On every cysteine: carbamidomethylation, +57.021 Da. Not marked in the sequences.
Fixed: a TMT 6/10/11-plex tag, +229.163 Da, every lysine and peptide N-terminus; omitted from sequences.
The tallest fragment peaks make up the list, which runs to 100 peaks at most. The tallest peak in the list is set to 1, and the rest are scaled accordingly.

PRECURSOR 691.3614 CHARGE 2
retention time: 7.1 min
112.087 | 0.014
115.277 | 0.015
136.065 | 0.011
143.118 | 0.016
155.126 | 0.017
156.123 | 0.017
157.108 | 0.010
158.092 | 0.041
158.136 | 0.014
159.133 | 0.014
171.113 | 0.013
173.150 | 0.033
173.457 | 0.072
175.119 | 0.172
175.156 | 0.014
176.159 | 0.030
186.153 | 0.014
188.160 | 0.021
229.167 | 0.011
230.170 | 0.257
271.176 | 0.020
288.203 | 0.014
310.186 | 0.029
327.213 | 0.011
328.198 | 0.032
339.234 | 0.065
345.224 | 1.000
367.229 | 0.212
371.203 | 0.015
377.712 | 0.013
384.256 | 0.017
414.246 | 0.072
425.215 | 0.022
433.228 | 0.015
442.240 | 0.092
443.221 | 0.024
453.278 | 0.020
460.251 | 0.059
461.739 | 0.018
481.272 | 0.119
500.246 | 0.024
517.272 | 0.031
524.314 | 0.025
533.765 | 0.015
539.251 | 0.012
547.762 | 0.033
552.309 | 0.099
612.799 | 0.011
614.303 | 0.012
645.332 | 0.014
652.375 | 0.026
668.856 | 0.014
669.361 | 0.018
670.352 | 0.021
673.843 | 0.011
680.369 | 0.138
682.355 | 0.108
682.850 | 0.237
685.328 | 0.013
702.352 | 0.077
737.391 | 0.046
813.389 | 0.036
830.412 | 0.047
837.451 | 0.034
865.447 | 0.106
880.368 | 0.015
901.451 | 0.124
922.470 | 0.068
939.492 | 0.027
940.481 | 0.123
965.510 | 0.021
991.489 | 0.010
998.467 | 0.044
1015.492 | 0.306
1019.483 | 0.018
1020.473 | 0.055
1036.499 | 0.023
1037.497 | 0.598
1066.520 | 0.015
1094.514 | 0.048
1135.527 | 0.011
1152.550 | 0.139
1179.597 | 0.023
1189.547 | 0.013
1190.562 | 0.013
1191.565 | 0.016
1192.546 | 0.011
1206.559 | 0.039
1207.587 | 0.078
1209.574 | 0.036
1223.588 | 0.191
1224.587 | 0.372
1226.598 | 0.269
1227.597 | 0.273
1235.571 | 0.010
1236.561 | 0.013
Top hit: HNAQGQGN(deam)GLR (prob. 99%)
PTMs: deamidation on N8
Precursor error: +1.5 ppm
Intensity explained: 67%
Cleavages seen: 10 of 10
Organism: Homo sapiens
Observed mass: 1380.708 Da
Fragment ions: imm(R-NH3) 112.087, int(GL-CO) 143.118, y1-H2O+ 157.108, y1-NH3+ 158.092, int(GL) 171.113, y1+ 175.119, tag ion 230.170, y2-NH3+ 271.176, y2+ 288.203, y3-H2O+ 327.213, y3-NH3+ 328.198, a1+ 339.234, y3+ 345.224, b1+ 367.229, b6++ 433.228, y4-H2O+ 442.240, y4-NH3+ 443.221, a2+ 453.278, y4+ 460.251, b7++ 461.739, b2+ 481.272, y5-NH3+ 500.246, y5+ 517.272, a3+ 524.314, b9-NH3++ 539.251, b9++ 547.762, b3+ 552.309, y6+ 645.332, a4+ 652.375, b4+ 680.369, precursor-H2O++ 682.355, precursor-NH3++ 682.850, y7-NH3+ 685.328, y7+ 702.352, b5+ 737.391, y8-NH3+ 813.389, y8+ 830.412, a6+ 837.451, b6+ 865.447, y9+ 901.451, b7+ 922.470, y10-NH3+ 998.467, y10+ 1015.492, b8-H2O+ 1019.483, b8-NH3+ 1020.473, b8+ 1037.497, a9+ 1066.520, b9+ 1094.514

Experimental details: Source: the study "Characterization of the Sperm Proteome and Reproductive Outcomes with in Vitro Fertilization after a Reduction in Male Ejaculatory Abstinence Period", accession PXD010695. Species sampled: Homo sapiens. Digestion of the proteins employed trypsin. These are HCD spectra acquired on Orbitrap Fusion.